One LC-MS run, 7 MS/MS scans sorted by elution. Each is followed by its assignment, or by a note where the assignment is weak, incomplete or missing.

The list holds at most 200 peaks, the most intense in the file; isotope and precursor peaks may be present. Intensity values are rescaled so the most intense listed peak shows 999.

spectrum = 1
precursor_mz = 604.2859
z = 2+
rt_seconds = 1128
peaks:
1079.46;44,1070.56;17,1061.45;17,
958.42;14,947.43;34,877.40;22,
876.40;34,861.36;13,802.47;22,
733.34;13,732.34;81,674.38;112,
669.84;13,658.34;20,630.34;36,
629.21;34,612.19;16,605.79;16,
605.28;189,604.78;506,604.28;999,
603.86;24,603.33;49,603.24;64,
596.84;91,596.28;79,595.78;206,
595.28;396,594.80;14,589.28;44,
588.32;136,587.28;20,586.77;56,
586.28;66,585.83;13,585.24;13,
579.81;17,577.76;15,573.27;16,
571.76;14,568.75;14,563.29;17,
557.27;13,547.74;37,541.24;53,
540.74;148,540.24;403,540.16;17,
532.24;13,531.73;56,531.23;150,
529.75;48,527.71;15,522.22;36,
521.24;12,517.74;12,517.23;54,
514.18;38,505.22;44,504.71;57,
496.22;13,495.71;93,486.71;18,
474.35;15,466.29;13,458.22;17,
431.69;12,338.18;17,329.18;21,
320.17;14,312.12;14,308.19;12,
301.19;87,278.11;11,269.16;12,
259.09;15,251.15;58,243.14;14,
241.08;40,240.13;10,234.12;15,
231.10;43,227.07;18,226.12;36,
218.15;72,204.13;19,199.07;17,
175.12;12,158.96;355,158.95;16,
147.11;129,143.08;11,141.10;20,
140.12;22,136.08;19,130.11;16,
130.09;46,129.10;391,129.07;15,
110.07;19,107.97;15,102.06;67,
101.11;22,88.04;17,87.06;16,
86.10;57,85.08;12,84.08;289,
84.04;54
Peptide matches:
1) LHSIKDEEAK with a calcium ion in place of two protons (+37.947 Da); the site is not settled (confidence 90%)
Peaks accounted for: 604.28 (parent^2), 604.78 (parent^2 M+1), 595.28 (parent-18^2), 129.10 (y1-18), 84.08 (imm(K-17)), 595.78 (parent-18^2 M+1), 605.28 (parent^2 M+2), 531.23 (b9^2), 147.11 (y1), 495.71 (b8^2), 732.34 (b6), 596.28 (parent-18^2 M+2), 218.15 (y2), 102.06 (imm(E)), 251.15 (b2), 86.10 (imm(L/I)), 531.73 (b9^2 M+1), 84.04 (imm(E-18)), 130.09 (y1-17), 547.74 (y9^2), 522.22 (b9-18^2), 629.21 (y5), 101.11 (imm(K)), 329.18 (y3-18), 110.07 (imm(H)), 486.71 (b8-18^2), 540.16 (internal KD[+37.9469]EE), 338.18 (b3), 1061.45 (b9), 458.22 (y4-18), 612.19 (y5-17), 130.11 (y1-18 M+1), 320.17 (b3-18), 532.24 (b9^2 M+2), 733.34 (b6 M+1), 861.36 (b7), 496.22 (b8^2 M+1), 85.08 (imm(K-17) M+1)

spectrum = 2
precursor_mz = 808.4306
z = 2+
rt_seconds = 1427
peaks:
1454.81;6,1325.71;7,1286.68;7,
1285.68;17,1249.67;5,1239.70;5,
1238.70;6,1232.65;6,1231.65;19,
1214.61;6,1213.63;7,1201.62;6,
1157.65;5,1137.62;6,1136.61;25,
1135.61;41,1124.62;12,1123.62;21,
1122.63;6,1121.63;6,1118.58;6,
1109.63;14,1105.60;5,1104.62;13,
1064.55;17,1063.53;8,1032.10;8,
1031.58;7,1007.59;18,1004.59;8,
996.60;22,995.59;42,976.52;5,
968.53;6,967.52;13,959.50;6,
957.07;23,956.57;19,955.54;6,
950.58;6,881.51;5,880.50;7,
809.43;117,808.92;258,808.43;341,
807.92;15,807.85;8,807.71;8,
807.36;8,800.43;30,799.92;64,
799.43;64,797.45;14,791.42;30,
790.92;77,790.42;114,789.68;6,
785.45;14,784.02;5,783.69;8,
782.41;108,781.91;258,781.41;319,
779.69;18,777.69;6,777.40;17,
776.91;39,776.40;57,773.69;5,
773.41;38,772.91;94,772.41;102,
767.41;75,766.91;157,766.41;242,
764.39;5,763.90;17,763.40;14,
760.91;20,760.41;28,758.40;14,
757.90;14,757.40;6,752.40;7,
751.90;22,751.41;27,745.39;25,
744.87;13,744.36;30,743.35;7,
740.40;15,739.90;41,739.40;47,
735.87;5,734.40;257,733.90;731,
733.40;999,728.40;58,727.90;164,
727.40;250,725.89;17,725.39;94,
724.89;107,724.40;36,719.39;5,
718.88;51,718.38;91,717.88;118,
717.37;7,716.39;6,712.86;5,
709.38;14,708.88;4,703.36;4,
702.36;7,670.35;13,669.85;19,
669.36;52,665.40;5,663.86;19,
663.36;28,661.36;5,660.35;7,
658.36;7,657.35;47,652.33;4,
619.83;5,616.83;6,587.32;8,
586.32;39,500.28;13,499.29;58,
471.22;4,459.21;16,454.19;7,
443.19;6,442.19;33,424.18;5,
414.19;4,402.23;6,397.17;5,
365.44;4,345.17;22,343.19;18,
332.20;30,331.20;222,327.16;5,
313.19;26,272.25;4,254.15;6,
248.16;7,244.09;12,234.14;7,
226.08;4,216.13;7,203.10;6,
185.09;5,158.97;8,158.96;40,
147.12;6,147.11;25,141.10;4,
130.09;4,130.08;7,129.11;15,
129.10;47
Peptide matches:
1) K[+162.0528]SENPIKASPAPSK (confidence 50%)
2) KSENPIK[+162.0528]ASPAPSK (confidence 35%)
These differ only in where the modification sits.
Peaks accounted for (top candidate): 331.20 (y3), 799.92 (parent-18^2 M+1), 799.43 (parent-18^2), 499.29 (y5), 657.35 (y7), 995.59 (y10), 586.32 (y6), 332.20 (y3 M+1), 663.36 (y13^2), 313.19 (y3-18), 996.60 (y10 M+1), 663.86 (y13^2 M+1), 1285.68 (b11), 785.45 (y8), 1109.63 (y11), 500.28 (y5 M+1), 587.32 (y6 M+1), 216.13 (y2-18), 658.36 (y7 M+1), 1286.68 (b11 M+1), 1325.71 (y13), 234.14 (y2), 1214.61 (b10), 402.23 (y4), 959.50 (b7), 619.83 (y12^2)

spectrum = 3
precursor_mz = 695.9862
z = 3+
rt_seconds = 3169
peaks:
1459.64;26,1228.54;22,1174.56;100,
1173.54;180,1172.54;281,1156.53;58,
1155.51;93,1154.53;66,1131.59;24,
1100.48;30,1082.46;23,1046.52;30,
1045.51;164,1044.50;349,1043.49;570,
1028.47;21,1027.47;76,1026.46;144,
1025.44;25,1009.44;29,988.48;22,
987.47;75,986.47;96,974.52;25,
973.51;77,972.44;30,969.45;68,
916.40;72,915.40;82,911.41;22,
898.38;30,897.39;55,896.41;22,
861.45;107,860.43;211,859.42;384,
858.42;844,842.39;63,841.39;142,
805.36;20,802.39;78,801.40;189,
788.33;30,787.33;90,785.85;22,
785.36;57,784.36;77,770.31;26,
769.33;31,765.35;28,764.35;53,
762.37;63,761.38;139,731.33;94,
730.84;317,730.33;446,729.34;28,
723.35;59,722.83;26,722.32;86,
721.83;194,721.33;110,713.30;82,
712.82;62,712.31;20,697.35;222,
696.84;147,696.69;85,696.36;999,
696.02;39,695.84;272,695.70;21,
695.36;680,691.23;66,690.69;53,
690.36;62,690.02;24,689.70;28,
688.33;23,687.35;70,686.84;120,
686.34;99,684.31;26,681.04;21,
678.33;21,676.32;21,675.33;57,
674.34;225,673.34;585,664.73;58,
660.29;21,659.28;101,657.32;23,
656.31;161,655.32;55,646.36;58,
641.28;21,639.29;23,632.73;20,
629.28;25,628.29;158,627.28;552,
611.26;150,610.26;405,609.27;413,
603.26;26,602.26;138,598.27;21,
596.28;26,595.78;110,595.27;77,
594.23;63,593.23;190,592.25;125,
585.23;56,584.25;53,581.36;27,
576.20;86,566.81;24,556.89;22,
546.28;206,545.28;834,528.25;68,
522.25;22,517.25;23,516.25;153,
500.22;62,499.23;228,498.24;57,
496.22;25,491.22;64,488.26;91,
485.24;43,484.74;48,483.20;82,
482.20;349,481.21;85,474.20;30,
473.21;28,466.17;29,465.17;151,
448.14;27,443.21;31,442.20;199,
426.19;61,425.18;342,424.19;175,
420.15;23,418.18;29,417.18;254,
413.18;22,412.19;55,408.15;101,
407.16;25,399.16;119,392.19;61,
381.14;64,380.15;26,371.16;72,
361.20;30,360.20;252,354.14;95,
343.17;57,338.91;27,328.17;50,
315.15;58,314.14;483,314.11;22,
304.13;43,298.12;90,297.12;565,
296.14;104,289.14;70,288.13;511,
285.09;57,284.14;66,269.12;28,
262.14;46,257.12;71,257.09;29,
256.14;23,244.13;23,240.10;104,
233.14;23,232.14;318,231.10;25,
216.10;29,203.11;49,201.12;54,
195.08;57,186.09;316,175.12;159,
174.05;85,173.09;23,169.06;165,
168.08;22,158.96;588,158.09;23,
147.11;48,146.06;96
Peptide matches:
1) QGQQGQPW[+3.9949]EGQGQQGQQGR (confidence 90%)
Peaks accounted for: 858.42 (y8), 545.28 (y5), 673.34 (y6), 1043.49 (y10), 297.12 (b3-17), 627.28 (b6), 288.13 (internal PW[+3.9949]), 314.14 (b3), 730.33 (y13^2), 609.27 (b6-18), 610.26 (b6-17), 859.42 (y8 M+1), 1044.50 (y10 M+1), 482.20 (b5-17), 425.18 (b4-17), 232.14 (y2), 730.84 (y13^2 M+1), 186.09 (b2), 1172.54 (y11), 417.18 (internal PW[+3.9949]E), 360.20 (y3), 499.23 (b5), 674.34 (y6 M+1), 546.28 (y5 M+1), 442.20 (b4), 721.83 (y13-17^2), 801.40 (y7), 1173.54 (y11 M+1), 424.19 (b4-18), 169.06 (b2-17), 656.31 (y6-17), 175.12 (y1), 628.29 (b6 M+1), 1026.46 (y10-17), 841.39 (y8-17), 602.26 (internal PW[+3.9949]EGQ), 721.33 (y13-18^2), 296.14 (b3-18), 659.28 (internal PW[+3.9949]EGQG), 986.47 (y9), 1155.51 (y11-17), 488.26 (y4), 298.12 (b3-17 M+1), 722.32 (y13-17^2 M+1), 481.21 (b5-18), 483.20 (b5-17 M+1), 802.39 (y7 M+1), 784.36 (y7-17), 1027.47 (y10-17 M+1), 987.47 (y9 M+1), 371.16 (internal GQQG), 257.12 (internal QQ), 289.14 (internal PW[+3.9949] M+1), 528.25 (y5-17), 969.45 (y9-17), 1154.53 (y11-18), 842.39 (y8-17 M+1), 315.15 (b3 M+1), 1156.53 (y11-17 M+1), 343.17 (y3-17), 785.36 (y7-17 M+1), 897.39 (b8-17), 443.21 (b4 M+1), 474.20 (internal PW[+3.9949]EG), 1100.48 (b10), 898.38 (b8-17 M+1), 361.20 (y3 M+1), 418.18 (internal PW[+3.9949]E M+1), 473.21 (internal GQPW[+3.9949]), 722.83 (y13-17^2 M+2), 603.26 (internal PW[+3.9949]EGQ M+1), 1025.44 (b9-18), 233.14 (y2 M+1), 158.09 (a2), 1082.46 (b10-18), 657.32 (y6-17 M+1), 988.48 (y9 M+2), 522.25 (y10^2), 1228.54 (b11), 896.41 (b8-18), 168.08 (b2-18), 660.29 (internal PW[+3.9949]EGQG M+1), 1028.47 (y10-17 M+2)

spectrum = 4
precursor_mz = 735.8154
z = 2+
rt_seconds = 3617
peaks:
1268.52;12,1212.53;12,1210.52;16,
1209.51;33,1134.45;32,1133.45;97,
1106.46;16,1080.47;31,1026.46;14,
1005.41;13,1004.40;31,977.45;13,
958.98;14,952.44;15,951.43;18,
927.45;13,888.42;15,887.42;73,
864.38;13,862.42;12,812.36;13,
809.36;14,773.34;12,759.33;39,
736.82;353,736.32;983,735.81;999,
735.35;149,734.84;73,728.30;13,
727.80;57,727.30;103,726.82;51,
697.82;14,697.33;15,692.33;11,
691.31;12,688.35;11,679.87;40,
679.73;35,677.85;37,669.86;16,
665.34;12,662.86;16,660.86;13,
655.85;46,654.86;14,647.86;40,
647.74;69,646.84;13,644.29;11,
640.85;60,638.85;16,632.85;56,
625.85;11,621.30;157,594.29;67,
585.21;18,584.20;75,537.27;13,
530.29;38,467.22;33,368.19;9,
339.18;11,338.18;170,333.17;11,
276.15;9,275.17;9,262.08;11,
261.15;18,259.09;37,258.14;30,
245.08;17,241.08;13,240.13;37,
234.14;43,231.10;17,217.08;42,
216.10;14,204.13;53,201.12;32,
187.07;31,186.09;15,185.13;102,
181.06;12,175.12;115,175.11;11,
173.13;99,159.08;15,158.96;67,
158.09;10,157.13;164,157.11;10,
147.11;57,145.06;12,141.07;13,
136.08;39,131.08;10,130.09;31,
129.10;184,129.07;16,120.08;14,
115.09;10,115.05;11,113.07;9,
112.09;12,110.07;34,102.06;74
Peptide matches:
1) ANFNDKYEEYR with a sodium ion in place of a proton (+21.982 Da); the site is not settled (confidence 90%)
Peaks accounted for: 735.81 (parent^2), 736.32 (parent^2 M+1), 736.82 (parent^2 M+2), 338.18 (y2), 175.12 (y1), 727.30 (parent-17^2), 1133.45 (b9), 584.20 (b5), 102.06 (imm(E)), 887.42 (y6), 727.80 (parent-17^2 M+1), 726.82 (parent-18^2), 759.33 (y5), 136.08 (imm(Y)), 467.22 (y3), 1134.45 (b9 M+1), 1004.40 (b8), 585.21 (b5 M+1), 186.09 (b2), 888.42 (y6 M+1), 120.08 (imm(F)), 728.30 (parent-17^2 M+2), 1005.41 (b8 M+1), 112.09 (imm(R-17)), 1268.52 (y9-17), 339.18 (y2 M+1), 157.11 (y1-18), 158.09 (a2)

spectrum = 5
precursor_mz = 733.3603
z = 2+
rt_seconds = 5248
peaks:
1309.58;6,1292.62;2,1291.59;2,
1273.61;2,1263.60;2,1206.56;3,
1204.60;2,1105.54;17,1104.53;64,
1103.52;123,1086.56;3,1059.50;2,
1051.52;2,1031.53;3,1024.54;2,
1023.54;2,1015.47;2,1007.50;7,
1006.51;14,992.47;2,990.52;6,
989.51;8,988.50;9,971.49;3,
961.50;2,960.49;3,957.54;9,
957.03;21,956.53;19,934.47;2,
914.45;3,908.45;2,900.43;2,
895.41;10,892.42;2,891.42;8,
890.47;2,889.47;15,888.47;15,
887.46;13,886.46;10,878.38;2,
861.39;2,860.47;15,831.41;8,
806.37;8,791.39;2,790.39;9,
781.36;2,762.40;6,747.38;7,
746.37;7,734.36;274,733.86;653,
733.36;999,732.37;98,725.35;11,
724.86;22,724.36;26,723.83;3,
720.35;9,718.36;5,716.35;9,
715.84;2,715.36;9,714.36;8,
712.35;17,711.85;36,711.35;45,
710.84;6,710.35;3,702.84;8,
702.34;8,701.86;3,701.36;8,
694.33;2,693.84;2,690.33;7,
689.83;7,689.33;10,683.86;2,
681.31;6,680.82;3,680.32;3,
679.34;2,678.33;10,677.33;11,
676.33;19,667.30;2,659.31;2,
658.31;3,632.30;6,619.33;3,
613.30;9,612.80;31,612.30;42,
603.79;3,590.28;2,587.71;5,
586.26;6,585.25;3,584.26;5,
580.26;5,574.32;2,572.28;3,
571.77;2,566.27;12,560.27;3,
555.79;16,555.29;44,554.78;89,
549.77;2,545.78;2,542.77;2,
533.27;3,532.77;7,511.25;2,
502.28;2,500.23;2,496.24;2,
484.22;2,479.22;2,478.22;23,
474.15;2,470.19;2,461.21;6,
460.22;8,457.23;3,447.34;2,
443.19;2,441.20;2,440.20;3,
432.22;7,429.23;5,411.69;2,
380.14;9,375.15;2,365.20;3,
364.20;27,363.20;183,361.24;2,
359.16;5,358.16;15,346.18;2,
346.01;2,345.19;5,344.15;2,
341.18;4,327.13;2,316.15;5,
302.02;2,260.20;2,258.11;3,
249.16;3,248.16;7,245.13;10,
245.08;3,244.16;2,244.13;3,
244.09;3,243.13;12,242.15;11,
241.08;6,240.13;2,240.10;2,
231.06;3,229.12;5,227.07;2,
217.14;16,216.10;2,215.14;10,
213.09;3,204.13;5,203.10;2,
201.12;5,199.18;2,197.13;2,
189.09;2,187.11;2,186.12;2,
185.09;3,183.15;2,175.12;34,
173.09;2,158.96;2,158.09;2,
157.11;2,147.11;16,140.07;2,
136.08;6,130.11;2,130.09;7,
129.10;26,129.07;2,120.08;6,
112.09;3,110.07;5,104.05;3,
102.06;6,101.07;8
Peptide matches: unassigned

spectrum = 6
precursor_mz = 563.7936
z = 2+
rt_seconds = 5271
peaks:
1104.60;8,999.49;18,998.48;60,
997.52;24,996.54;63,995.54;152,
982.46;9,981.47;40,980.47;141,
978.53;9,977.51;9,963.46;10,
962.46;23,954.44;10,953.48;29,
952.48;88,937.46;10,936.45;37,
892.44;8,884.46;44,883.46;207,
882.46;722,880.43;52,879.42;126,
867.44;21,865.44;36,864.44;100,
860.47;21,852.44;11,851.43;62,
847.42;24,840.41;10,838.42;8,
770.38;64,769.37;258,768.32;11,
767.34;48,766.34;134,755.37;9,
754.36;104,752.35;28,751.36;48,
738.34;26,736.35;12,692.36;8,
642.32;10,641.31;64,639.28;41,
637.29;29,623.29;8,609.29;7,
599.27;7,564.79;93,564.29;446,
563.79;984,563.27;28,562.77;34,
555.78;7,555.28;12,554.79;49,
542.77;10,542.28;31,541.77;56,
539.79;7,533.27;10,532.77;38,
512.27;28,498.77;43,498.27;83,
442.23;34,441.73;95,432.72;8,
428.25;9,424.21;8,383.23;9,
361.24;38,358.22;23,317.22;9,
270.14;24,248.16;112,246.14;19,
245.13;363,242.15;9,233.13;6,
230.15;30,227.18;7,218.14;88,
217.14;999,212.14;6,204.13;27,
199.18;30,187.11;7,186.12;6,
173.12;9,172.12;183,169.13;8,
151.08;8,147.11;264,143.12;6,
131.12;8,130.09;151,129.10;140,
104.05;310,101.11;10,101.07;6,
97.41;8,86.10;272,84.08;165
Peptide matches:
1) MIIQEELTK with a sodium ion in place of a proton (+21.982 Da); the site is not settled (confidence 90%)
Peaks accounted for: 217.14 (a2), 563.79 (parent^2), 882.46 (y7), 564.29 (parent^2 M+1), 245.13 (b2), 104.05 (imm(M)), 86.10 (imm(L/I)), 147.11 (y1), 769.37 (y6), 883.46 (y7 M+1), 84.08 (imm(K-17)), 995.54 (y8), 130.09 (y1-17), 980.47 (b8), 129.10 (y1-18), 766.34 (b6), 879.42 (b7), 248.16 (y2), 864.44 (y7-18), 441.73 (y7^2), 564.79 (parent^2 M+2), 952.48 (a8), 218.14 (a2 M+1), 498.27 (y8^2), 641.31 (y5), 770.38 (y6 M+1), 996.54 (y8 M+1), 851.43 (a7), 880.43 (b7 M+1), 554.79 (parent-18^2), 767.34 (b6 M+1), 751.36 (y6-18), 884.46 (y7 M+2), 498.77 (y8^2 M+1), 981.47 (b8 M+1), 361.24 (y3), 865.44 (y7-18 M+1), 442.23 (y7^2 M+1), 230.15 (y2-18), 199.18 (internal II-28), 953.48 (a8 M+1), 512.27 (y4), 738.34 (a6), 962.46 (b8-18), 358.22 (b3), 246.14 (b2 M+1), 852.44 (a7 M+1), 642.32 (y5 M+1), 101.11 (imm(K)), 963.46 (b8-18 M+1), 242.15 (internal IQ), 432.72 (y7-18^2), 227.18 (internal II), 101.07 (imm(Q))

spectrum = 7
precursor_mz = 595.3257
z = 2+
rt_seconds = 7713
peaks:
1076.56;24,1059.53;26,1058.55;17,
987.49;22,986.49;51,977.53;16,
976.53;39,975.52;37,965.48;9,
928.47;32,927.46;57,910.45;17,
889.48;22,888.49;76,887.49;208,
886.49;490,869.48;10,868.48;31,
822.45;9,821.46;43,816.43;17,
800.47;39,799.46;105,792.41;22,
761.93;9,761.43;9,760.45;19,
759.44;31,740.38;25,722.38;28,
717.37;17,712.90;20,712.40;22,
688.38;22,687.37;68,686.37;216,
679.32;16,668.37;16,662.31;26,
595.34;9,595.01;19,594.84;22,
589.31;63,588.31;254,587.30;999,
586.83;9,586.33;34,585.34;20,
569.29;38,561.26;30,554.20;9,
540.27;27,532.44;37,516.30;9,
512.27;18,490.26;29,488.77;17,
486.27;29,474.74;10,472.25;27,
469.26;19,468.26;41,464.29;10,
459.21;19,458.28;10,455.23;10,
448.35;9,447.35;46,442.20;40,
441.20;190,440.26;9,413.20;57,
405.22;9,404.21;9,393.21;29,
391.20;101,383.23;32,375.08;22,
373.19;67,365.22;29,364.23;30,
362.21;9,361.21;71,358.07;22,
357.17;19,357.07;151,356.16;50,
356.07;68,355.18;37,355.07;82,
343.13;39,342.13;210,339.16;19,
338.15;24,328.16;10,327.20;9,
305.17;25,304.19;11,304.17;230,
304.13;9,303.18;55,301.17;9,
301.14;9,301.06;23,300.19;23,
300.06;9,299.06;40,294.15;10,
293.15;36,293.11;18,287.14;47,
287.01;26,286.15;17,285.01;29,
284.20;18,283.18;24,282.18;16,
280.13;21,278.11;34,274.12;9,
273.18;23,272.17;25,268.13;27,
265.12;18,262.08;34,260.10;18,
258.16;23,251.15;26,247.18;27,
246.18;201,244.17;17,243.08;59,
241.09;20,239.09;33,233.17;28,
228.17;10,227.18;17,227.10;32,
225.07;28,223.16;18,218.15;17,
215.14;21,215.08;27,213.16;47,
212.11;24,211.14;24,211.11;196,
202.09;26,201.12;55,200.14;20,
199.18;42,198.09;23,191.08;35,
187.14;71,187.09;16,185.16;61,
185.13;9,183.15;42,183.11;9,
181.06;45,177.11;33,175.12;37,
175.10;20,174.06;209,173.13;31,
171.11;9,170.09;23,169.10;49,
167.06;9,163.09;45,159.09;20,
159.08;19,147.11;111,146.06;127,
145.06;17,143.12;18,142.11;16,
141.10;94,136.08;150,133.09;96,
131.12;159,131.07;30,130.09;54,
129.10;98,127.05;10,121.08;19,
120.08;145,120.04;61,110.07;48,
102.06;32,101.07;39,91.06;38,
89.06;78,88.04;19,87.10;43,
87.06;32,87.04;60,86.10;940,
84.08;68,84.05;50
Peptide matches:
1) LW[+3.9949]SLVPEDVK (confidence 90%)
Peaks accounted for: 587.30 (y5), 86.10 (imm(L/I)), 886.49 (y8), 588.31 (y5 M+1), 304.17 (b2), 686.37 (y6), 342.13 (internal PED), 887.49 (y8 M+1), 246.18 (y2), 441.20 (internal VPED), 147.11 (y1), 799.46 (y7), 391.20 (b3), 129.10 (y1-18), 888.49 (y8 M+2), 361.21 (y3), 687.37 (y6 M+1), 84.08 (imm(K-17)), 373.19 (b3-18), 589.31 (y5 M+2), 185.16 (internal LV-28), 201.12 (internal SL), 130.09 (y1-17), 84.05 (imm(E-18)), 213.16 (internal LV), 87.10 (imm(L/I) M+1), 442.20 (internal VPED M+1), 800.47 (y7 M+1), 569.29 (y5-18), 278.11 (internal W[+3.9949]S), 102.06 (imm(E)), 227.10 (internal PE), 173.13 (internal SL-28), 868.48 (y8-18), 486.27 (b4-18), 247.18 (y2 M+1), 1059.53 (y9-17), 305.17 (b2 M+1), 1076.56 (y9), 300.19 (internal SLV), 159.09 (imm(W)), 585.34 (b5-18), 88.04 (imm(D)), 260.10 (internal W[+3.9949]S-18), 1058.55 (y9-18), 286.15 (b2-18), 282.18 (internal SLV-18), 668.37 (y6-18), 228.17 (y2-18), 362.21 (y3 M+1), 183.11 (internal SL-18)

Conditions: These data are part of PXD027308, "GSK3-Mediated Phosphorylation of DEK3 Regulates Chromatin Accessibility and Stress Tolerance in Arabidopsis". Sample origin: Arabidopsis thaliana. The sample: material: seedling nuclei; time: 10 days old; genotype: DEK3-GFP wild type; treatment: GFP immunoprecipitation; extract: anti-GFP pull-down of cross-linked nuclear extract. Digested with trypsin. Instrument and fragmentation method: Q Exactive, HCD.